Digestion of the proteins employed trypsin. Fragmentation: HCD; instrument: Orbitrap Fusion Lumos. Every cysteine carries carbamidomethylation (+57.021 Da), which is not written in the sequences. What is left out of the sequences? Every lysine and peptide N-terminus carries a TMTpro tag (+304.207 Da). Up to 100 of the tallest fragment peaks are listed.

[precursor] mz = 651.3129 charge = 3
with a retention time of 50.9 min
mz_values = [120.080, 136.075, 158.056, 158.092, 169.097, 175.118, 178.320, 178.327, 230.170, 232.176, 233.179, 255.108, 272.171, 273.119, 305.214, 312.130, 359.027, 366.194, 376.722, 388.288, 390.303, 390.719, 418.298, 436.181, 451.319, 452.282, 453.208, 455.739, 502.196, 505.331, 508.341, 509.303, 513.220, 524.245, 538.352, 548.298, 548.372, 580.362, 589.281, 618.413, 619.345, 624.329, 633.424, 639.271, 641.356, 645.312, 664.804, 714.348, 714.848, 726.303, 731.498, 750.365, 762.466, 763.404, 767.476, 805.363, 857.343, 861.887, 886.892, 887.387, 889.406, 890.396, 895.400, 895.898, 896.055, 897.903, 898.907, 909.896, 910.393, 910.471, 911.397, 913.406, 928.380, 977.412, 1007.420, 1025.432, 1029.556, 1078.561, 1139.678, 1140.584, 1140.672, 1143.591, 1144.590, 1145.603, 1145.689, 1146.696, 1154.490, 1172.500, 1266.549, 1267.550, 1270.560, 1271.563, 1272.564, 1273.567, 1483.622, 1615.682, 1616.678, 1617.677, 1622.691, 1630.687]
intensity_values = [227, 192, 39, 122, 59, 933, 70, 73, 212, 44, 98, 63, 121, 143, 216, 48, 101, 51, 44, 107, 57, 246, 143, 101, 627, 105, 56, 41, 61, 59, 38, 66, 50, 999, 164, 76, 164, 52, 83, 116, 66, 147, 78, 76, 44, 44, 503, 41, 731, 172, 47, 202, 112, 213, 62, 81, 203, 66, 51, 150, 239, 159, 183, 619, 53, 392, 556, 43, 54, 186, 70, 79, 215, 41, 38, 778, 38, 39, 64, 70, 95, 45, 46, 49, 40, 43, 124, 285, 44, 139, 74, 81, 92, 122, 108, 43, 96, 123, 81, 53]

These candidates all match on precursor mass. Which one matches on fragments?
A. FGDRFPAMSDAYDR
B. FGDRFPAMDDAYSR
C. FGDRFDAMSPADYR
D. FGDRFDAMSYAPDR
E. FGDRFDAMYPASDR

Chosen: A (FGDRFPAMSDAYDR). b and y ions with a match: 19 for A, 14 for B, 15 for C, 11 for D and 11 for E.

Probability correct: 99%
Fragment assignments: y1 (175.118); y3 (453.208); y4 (524.245); y5 (639.271); y6 (726.303); y7 (857.343); y8 (928.380); y9 (1025.432); y9^2+ (513.220); y10 (1172.500); y11^2+ (664.804); b1 (452.282); b2 (509.303); b3 (624.329); b4^2+ (390.719); b7^2+ (548.298); b10^2+ (714.848); b11^2+ (750.365); b13^2+ (889.406); y1-NH3 (158.092); y2-NH3 (273.119); y3-NH3 (436.181); y9-H2O (1007.420); y10-H2O (1154.490); y13-NH3 (1483.622); b4-NH3 (763.404); b5-NH3 (910.471); b5-NH3^2+ (455.739); b7-NH3 (1078.561); p-H2O^3+ (645.312); internal PA (169.097); internal PAMSD (502.196); immonium F (120.080); immonium Y (136.075); tag ion (305.214)